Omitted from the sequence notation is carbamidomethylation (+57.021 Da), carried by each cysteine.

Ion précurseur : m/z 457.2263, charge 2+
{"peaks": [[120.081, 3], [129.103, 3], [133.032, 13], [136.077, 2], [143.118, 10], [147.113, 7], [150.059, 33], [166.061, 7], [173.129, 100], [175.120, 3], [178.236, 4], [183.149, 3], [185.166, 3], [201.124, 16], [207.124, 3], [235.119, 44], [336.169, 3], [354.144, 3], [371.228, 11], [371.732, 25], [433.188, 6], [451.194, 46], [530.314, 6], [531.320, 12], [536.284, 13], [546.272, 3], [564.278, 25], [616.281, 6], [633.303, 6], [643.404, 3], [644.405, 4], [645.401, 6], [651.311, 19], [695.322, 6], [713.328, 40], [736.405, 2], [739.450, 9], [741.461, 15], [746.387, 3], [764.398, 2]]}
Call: SLPHTDLM
P(correct): 99%
Modified residues: none
Chemical formula: C39H64N10O13S
Calculated monoisotopic mass: 912.4375 Da
Precursor error: +0.6 ppm
Matched intensity: 70%
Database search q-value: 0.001
Protein: Uncharacterized protein LOC113494674 (LOC113494674, A0A7E5VKN5)
Location: 192-199
Taxon: Trichoplusia ni
Specificity: one end was not made by the enzyme
Assigned peaks:
150.059	y1+
616.281	y5+
713.328	y6+
201.124	b2+
536.284	b5+
651.311	b6+
764.398	b7+
695.322	y6-H2O+
633.303	b6-H2O+
746.387	b7-H2O+
173.129	a2+
736.405	a7+
207.124	internal-PH-CO
235.119	internal-PH
336.169	internal-PHT
354.144	internal-HTD
451.194	internal-PHTD
564.278	internal-PHTDL

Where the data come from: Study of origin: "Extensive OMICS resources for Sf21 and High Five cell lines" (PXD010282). Species in the dataset: Spodoptera frugiperda and Trichoplusia ni. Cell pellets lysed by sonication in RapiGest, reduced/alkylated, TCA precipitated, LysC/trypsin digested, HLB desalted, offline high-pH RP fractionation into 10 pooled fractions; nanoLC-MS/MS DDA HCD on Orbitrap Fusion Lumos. Sample conditions: strain: High Five; material: cells; extract: tryptic peptides, high pH reversed-phase prefractionated; method: MaxQuant Andromeda peak list, HCD FTMS. The protease here was trypsin. Fragments with a clear isotope pattern were recalculated as singly charged ions.